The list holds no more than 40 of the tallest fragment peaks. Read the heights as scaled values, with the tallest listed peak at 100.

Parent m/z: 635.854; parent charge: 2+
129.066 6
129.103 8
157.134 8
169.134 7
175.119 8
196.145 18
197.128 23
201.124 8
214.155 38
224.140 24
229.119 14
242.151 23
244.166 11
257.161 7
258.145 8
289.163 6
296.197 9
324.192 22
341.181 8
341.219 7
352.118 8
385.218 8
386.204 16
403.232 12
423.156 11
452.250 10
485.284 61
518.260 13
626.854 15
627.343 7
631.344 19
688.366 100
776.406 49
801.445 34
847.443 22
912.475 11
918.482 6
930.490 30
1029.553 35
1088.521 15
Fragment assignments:
m/z 403.232: y3+
m/z 518.260: y4+
m/z 631.344: y5+
m/z 688.366: y6+
m/z 801.445: y7+
m/z 930.490: y8+
m/z 1029.553: y9+
m/z 242.151: b2+
m/z 341.219: b3+
m/z 129.103: y1-H2O+
m/z 257.161: y2-H2O+
m/z 258.145: y2-NH3+
m/z 385.218: y3-H2O+
m/z 386.204: y3-NH3+
m/z 912.475: y8-H2O+
m/z 224.140: b2-H2O+
m/z 324.192: b3-NH3+
m/z 452.250: b4-H2O+
m/z 214.155: a2+
m/z 626.854: precursor-H2O++
m/z 627.343: precursor-NH3++
m/z 201.124: internal VE-CO
m/z 229.119: internal VE
Best hit: QLVELGLDQQK (very strong, 99%)
PTMs: none

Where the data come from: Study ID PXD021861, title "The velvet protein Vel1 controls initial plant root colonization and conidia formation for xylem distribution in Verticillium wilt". The origin of the sample is Verticillium dahliae JR2. Recorded for this sample: strain: JR2; material: mycelium; medium: potato dextrose medium; time: 72 h growth; extract: GFP-Trap affinity pull-down. Protein digestion was performed with trypsin. Spectra were acquired on Q Exactive HF. These are deconvoluted peaks, so an ion of higher charge, the precursor included, can appear at its 1+ m/z.